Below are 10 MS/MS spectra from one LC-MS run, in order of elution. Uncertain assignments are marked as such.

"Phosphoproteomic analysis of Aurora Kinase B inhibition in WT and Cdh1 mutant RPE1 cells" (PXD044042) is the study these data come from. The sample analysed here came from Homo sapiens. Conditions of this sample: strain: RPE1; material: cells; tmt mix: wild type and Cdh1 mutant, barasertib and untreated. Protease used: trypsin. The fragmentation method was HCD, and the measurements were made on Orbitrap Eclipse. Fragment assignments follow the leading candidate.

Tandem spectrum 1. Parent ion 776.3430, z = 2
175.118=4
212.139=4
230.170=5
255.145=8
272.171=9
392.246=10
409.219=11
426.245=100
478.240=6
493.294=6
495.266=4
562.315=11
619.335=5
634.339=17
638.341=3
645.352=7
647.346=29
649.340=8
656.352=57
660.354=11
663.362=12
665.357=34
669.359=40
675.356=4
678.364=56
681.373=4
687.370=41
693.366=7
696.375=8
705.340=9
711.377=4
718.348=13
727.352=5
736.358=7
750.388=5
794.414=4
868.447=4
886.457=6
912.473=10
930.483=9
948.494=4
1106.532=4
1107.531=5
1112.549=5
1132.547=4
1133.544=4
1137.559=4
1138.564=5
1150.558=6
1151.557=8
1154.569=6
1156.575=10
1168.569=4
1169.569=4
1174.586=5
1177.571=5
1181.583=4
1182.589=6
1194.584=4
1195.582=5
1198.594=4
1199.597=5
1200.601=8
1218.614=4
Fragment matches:
* 175.12 = y1 +R
* 272.17 = y2 +P
* 426.25 = y4 +PG
* 392.25 = b1 +(+304.21)-S
* 493.29 = b2 +T
* 255.15 = y2-NH3
* 409.22 = y4-NH3
* 495.27 = y5-H3PO4
* 693.37 = y7-H3PO4
* 794.41 = y8-H3PO4
* 562.32 = b3-H3PO4
* 663.36 = b4-H3PO4
* 727.35 = prec-H3PO4++
Candidates: {"(+304.21)-STS(+79.97)TPTS(+79.97)PGPR": 0.90, "(+304.21)-STST(+79.97)PTS(+79.97)PGPR": 0.05}
Elemental formula: C52[13C]7H101N15[15N]2O27P2; Mass error: +0.7 ppm

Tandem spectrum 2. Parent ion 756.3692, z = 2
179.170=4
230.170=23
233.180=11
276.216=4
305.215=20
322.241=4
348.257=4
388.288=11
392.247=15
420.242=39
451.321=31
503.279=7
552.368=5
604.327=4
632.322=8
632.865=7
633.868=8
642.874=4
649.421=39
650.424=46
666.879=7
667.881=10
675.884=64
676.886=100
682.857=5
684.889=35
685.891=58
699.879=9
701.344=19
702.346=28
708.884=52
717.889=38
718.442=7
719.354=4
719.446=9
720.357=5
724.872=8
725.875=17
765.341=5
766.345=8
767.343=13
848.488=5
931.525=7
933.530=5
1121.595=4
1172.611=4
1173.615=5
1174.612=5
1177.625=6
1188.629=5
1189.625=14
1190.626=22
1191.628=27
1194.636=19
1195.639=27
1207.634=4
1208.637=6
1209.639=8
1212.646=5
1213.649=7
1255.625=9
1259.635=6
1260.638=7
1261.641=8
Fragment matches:
* 451.32 = y1 +K(+304.21)
* 552.37 = y2 +T
* 649.42 = y3 +P
* 420.24 = b1 +(+304.21)-D
* 718.44 = y4-H3PO4
* 503.28 = b2-CH4SO
* 632.32 = b3-CH4SO
* 765.34 = b4-H3PO4
* 392.25 = a1
* 305.22 = intact tag
Candidates: {"(+304.21)-DM(+15.99)ES(+79.97)PTK(+304.21)": 0.90}
Elemental formula: C48[13C]14H105N10[15N]4O24PS; Mass error: +0.2 ppm; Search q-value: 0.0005

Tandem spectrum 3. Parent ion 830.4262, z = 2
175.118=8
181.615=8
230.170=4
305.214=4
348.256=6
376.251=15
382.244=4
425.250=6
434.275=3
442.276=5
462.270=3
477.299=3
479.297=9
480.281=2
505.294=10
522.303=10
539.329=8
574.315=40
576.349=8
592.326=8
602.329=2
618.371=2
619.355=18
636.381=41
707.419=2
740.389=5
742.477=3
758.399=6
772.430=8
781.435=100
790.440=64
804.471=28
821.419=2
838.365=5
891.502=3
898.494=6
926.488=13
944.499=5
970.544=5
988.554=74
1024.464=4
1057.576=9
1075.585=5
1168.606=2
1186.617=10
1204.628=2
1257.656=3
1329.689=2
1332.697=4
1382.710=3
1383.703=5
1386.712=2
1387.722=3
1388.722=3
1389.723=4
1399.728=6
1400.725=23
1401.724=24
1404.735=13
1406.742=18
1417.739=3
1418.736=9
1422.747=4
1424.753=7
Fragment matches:
* 175.12 = y1 +R
* 442.28 = y4 +PGL
* 539.33 = y5 +P
* 636.38 = y6 +P
* 707.42 = y7 +A
* 804.47 = y8 +P
* 891.50 = y9 +S
* 988.55 = y10 +P
* 376.25 = b1 +(+304.21)-A
* 505.29 = b2 +E
* 1024.46 = b7
* 425.25 = y4-NH3
* 522.30 = y5-NH3
* 619.36 = y6-NH3
* 970.54 = y10-H2O
* 1057.58 = y11-H3PO4
* 1186.62 = y12-H3PO4
* 574.32 = b3-H3PO4
* 758.40 = b5-H3PO4
* 838.37 = b5-H2O
* 926.49 = b7-H3PO4
* 348.26 = a1
* 477.30 = a2
* 781.44 = prec-H3PO4++
* 821.42 = prec-H2O++
* 462.27 = internal PPPGL
* 305.21 = intact tag
Candidates: {"(+304.21)-AES(+79.97)PSPAPPPGLR": 0.99}
Elemental formula: C64[13C]7H116N17[15N]2O24P; Mass error: +1.5 ppm; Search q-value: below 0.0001

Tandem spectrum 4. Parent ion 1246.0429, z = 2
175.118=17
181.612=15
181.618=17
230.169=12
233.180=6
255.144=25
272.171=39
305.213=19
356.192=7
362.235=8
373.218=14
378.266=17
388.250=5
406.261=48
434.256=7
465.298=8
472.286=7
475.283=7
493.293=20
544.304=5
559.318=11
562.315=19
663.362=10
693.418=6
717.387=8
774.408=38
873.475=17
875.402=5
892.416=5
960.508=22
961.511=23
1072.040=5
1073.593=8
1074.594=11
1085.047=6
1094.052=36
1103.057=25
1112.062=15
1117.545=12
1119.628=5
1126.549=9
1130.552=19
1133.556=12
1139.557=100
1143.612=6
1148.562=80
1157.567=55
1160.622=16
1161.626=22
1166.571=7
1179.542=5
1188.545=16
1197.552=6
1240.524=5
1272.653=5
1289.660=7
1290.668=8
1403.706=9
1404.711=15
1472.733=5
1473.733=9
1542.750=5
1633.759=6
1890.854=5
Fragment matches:
* 175.12 = y1 +R
* 272.17 = y2 +P
* 373.22 = y3 +T
* 472.29 = y4 +V
* 559.32 = y5 +S
* 717.39 = y7 +GT
* 774.41 = y8 +G
* 873.48 = y9 +V
* 960.51 = y10 +S
* 1073.59 = y11 +L
* 1160.62 = y12 +S
* 1289.66 = y13 +E
* 1403.71 = y14 +N
* 406.26 = b1 +(+304.21)-T
* 493.29 = b2 +S
* 255.14 = y2-NH3
* 356.19 = y3-NH3
* 1472.73 = y15-H3PO4
* 475.28 = b2-H2O
* 562.32 = b3-H3PO4
* 663.36 = b4-H3PO4
* 378.27 = a1
* 465.30 = a2
* 305.21 = intact tag
* 961.51 = y10 iso1
* 1161.63 = y12 iso1
* 1290.67 = y13 iso1
* 1404.71 = y14 iso1
Candidates: {"(+304.21)-TSS(+79.97)TC(+57.02)S(+79.97)NESLSVGGTSVTPR": 0.75, "(+304.21)-TSST(+79.97)C(+57.02)S(+79.97)NESLSVGGTSVTPR": 0.15}

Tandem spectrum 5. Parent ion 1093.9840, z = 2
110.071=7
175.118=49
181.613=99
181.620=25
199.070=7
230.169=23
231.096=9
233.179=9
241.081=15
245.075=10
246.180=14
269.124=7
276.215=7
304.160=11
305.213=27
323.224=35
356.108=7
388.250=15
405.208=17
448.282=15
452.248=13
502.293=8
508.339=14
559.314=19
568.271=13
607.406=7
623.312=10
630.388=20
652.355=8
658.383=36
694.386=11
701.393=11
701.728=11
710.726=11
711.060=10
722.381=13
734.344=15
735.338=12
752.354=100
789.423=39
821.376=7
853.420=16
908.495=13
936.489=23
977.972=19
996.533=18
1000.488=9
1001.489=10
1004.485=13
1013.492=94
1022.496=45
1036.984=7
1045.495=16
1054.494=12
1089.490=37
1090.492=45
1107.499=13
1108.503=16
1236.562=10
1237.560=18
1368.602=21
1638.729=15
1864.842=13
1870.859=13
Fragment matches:
* 175.12 = y1 +R
* 304.16 = y2 +E
* 405.21 = y3 +T
* 568.27 = y4 +Y
* 752.35 = y6 +PS
* 452.25 = b1 +(+304.21)-M(+15.99)
* 623.31 = b3 +NG
* 722.38 = b4 +V
* 853.42 = b5 +M
* 1000.49 = b6 +F
* 734.34 = y6-H2O
* 821.38 = y7-H3PO4
* 1089.49 = y10-H3PO4
* 1236.56 = y11-H3PO4
* 502.29 = b2-CH4SO
* 559.31 = b3-CH4SO
* 658.38 = b4-CH4SO
* 789.42 = b5-CH4SO
* 936.49 = b6-CH4SO
* 694.39 = a4
* 269.12 = internal PGN
* 305.21 = intact tag
* 1001.49 = b6 iso1
* 1090.49 = y10-H3PO4 iso1
Candidates: {"(+304.21)-M(+15.99)NGVMFPGNS(+79.97)PSYTER": 0.98}
Elemental formula: C84[13C]7H141N22[15N]2O32PS2; Mass error: +1.7 ppm; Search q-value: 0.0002

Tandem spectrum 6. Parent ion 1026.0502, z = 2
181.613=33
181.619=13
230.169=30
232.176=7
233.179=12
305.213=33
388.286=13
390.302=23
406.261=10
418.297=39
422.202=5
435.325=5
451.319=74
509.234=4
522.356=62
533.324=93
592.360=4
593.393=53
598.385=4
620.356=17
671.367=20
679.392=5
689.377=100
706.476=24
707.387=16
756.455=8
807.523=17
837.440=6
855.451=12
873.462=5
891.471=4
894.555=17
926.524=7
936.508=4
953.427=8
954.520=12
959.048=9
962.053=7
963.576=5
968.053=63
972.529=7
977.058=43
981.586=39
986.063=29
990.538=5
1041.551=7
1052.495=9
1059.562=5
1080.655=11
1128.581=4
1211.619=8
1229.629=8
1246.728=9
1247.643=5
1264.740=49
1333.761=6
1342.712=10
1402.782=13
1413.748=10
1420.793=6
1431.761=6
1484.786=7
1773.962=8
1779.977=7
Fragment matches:
* 451.32 = y1 +K(+304.21)
* 522.36 = y2 +A
* 593.39 = y3 +A
* 706.48 = y4 +L
* 807.52 = y5 +T
* 894.56 = y6 +S
* 981.59 = y7 +S
* 1080.66 = y8 +V
* 1264.74 = y10 +PS
* 418.30 = b1 +(+304.21)-L
* 533.32 = b2 +D
* 620.36 = b3 +S
* 963.58 = y7-H2O
* 1246.73 = y10-H2O
* 1333.76 = y11-H3PO4
* 1420.79 = y12-H3PO4
* 689.38 = b4-H3PO4
* 873.46 = b6-H3PO4
* 953.43 = b6-H2O
* 972.53 = b7-H3PO4
* 1052.50 = b7-H2O
* 1059.56 = b8-H3PO4
* 1247.64 = b10-H3PO4
* 390.30 = a1
* 592.36 = a3
* 977.06 = prec-H3PO4++
* 305.21 = intact tag
Candidates: {"(+304.21)-LDSS(+79.97)PSVSSTLAAK(+304.21)": 0.98}
Elemental formula: C73[13C]14H150N17[15N]4O32P; Mass error: +0.7 ppm; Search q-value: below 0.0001

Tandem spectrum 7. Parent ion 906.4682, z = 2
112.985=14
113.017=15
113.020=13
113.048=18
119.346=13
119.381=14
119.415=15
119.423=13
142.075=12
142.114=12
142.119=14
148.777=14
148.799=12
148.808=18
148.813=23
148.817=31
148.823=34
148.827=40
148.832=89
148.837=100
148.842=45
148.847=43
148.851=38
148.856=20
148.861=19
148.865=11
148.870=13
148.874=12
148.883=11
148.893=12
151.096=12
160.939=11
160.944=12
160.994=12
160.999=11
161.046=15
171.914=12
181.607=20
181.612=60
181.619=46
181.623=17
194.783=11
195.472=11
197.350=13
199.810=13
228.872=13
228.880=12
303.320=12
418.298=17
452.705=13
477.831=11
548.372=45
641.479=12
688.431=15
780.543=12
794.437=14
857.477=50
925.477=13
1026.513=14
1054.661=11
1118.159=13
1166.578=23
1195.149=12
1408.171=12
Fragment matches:
* 548.37 = y2 +PK(+304.21)
* 418.30 = b1 +(+304.21)-L
* 794.44 = b4 +NFD
* 925.48 = b5 +M
* 688.43 = y4-H3PO4
* 1166.58 = b8-H3PO4
* 857.48 = prec-H3PO4++
Candidates: {"(+304.21)-LNFDMTAS(+79.97)PK(+304.21)": 0.90}
Elemental formula: C65[13C]14H129N14[15N]4O25PS; Mass error: +1.8 ppm; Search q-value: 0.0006

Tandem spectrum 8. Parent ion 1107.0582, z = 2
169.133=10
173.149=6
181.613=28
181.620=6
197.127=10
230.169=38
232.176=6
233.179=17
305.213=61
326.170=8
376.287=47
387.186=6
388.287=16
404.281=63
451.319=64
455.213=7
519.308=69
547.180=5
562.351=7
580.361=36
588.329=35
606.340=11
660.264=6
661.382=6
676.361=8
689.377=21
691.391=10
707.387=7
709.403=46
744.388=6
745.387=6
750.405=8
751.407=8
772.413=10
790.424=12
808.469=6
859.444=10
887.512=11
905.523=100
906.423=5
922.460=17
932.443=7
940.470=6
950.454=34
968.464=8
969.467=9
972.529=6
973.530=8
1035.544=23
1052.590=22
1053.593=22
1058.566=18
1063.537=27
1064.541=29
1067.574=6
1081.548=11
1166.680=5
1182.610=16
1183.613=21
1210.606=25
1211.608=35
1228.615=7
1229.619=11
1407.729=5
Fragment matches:
* 451.32 = y1 +K(+304.21)
* 580.36 = y2 +E
* 709.40 = y3 +E
* 808.47 = y4 +V
* 905.52 = y5 +P
* 1052.59 = y6 +F
* 404.28 = b1 +(+304.21)-V
* 519.31 = b2 +D
* 606.34 = b3 +S
* 707.39 = b4 +T
* 562.35 = y2-H2O
* 691.39 = y3-H2O
* 887.51 = y5-H2O
* 588.33 = b3-H2O
* 689.38 = b4-H2O
* 790.42 = b5-H3PO4
* 950.45 = b6-H3PO4
* 1063.54 = b7-H3PO4
* 1210.61 = b8-H3PO4
* 376.29 = a1
* 169.13 = internal PV-CO
* 197.13 = internal PV
* 326.17 = internal PVE
* 455.21 = internal PVEE
* 305.21 = intact tag
* 1053.59 = y6 iso1
* 1064.54 = b7-H3PO4 iso1
* 1211.61 = b8-H3PO4 iso1
Candidates: {"(+304.21)-VDSTT(+79.97)C(+57.02)LFPVEEK(+304.21)": 0.90, "(+304.21)-VDST(+79.97)TC(+57.02)LFPVEEK(+304.21)": 0.05}
Elemental formula: C82[13C]14H156N17[15N]4O33PS; Mass error: +1.6 ppm; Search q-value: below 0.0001

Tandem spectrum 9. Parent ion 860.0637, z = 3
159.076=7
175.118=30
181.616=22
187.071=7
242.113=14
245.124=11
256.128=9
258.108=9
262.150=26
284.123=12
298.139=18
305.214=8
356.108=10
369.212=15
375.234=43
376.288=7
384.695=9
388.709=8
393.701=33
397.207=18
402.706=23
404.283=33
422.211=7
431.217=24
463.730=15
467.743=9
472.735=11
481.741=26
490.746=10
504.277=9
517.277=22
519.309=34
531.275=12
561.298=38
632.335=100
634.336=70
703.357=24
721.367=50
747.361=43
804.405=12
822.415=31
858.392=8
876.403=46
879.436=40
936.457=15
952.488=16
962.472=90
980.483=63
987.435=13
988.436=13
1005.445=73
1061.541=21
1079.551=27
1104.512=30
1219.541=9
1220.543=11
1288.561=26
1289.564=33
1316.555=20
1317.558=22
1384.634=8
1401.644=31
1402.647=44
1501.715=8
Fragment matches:
* 175.12 = y1 +R
* 262.15 = y2 +S
* 375.23 = y3 +L
* 504.28 = y4 +E
* 561.30 = y5 +G
* 632.34 = y6 +A
* 747.36 = y7 +D
* 876.40 = y8 +E
* 1005.45 = y9 +E
* 1104.51 = y10 +V
* 1219.54 = y11 +D
* 404.28 = b1 +(+304.21)-V
* 519.31 = b2 +D
* 634.34 = b3 +D
* 721.37 = b4 +S
* 822.42 = b5 +T
* 879.44 = b6 +G
* 980.48 = b7 +T
* 1079.55 = b8 +V
* 245.12 = y2-NH3
* 858.39 = y8-H2O
* 987.44 = y9-H2O
* 1288.56 = y12-H3PO4
* 1401.64 = y13-H3PO4
* 703.36 = b4-H2O
* 804.41 = b5-H2O
* 962.47 = b7-H2O
* 1061.54 = b8-H2O
* 376.29 = a1
* 952.49 = a7
* 159.08 = internal TG
* 187.07 = internal DA
* 258.11 = internal AGE
* 305.21 = intact tag
* 988.44 = y9-H2O iso1
* 1220.54 = y11 iso1
* 1289.56 = y12-H3PO4 iso1
* 1402.65 = y13-H3PO4 iso1
Candidates: {"(+304.21)-VDDSTGTVIS(+79.97)DVEEDAGELSR": 0.99}
Elemental formula: C96[13C]7H170N25[15N]2O47P; Mass error: +1.4 ppm; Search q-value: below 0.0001

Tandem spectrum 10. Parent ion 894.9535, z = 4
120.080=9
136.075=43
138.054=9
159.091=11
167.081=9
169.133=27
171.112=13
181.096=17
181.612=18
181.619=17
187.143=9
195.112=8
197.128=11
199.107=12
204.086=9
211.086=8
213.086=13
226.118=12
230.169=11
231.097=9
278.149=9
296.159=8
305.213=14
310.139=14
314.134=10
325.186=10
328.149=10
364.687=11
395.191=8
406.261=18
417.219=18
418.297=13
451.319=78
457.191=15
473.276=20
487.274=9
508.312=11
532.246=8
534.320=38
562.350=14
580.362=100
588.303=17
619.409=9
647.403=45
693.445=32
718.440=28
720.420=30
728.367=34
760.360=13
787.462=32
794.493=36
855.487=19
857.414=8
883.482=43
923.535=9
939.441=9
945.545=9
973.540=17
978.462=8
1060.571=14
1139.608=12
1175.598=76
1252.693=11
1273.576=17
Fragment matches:
* 451.32 = y1 +K(+304.21)
* 580.36 = y2 +E
* 693.45 = y3 +L
* 794.49 = y4 +T
* 923.54 = y5 +E
* 1139.61 = y7 +DT
* 1252.69 = y8 +L
* 406.26 = b1 +(+304.21)-T
* 534.32 = b2 +Q
* 647.40 = b3 +L
* 718.44 = b4 +A
* 1273.58 = b8
* 562.35 = y2-H2O
* 787.46 = b5-H3PO4
* 973.54 = b6-H3PO4
* 1060.57 = b7-H3PO4
* 1175.60 = b8-H3PO4
* 619.41 = a3
* 169.13 = internal PV-CO
* 171.11 = internal VA
* 181.10 = internal PT-H2O
* 197.13 = internal PV
* 199.11 = internal PT
* 213.09 = internal DP
* 231.10 = internal TE
* 310.14 = internal PTE-H2O
* 314.13 = internal DPT
* 325.19 = internal GPVA
* 328.15 = internal PTE
* 457.19 = internal PTEE
* 159.09 = imm(W)
* 305.21 = intact tag
Candidates: {"(+304.21)-TQLAS(+79.97)WSDPTEETGPVAGILDTETLEK(+304.21)": 0.95}
Elemental formula: C141[13C]14H249N32[15N]4O57P; Mass error: +1.9 ppm; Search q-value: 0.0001